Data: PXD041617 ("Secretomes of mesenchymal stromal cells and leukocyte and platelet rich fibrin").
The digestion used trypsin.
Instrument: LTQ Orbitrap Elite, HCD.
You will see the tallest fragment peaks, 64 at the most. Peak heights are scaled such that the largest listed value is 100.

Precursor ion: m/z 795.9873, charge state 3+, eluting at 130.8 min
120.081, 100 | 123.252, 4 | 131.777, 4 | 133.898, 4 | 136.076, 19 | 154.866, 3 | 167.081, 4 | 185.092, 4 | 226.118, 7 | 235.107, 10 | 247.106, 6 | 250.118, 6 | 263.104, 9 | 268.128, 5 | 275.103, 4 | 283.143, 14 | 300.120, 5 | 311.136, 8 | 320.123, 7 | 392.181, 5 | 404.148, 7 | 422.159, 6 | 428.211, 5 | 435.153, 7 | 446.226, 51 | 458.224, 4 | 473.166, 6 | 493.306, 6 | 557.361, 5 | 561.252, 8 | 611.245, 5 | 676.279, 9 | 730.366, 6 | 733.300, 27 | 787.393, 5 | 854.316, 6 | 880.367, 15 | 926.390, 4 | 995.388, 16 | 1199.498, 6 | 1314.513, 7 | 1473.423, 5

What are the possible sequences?
#1 YFAGGDAGDAFDGFDFGDDPSDK (secure)

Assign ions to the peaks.
120.08 immonium F; 446.23 y4; 733.30 y7; 136.08 immonium Y; 995.39 y9; 880.37 y8; 283.14 a2; 235.11 int(FD-CO); 676.28 y6; 263.10 int(FD); 311.14 b2; 561.25 y5; 1314.51 y12; 320.12 int(FDG); 435.15 int(DGFD); 1199.50 y11; 611.25 b6; 428.21 y4-H2O; 300.12 int(DPS); 185.09 int(PS); 167.08 int(PS-H2O)

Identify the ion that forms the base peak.
Peak at m/z 120.081, assigned immonium F: the immonium ion of phenylalanine.

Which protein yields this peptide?
Fibrinogen gamma chain (FGG, P02679), residues 306 to 328.

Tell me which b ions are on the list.
b2 and b6.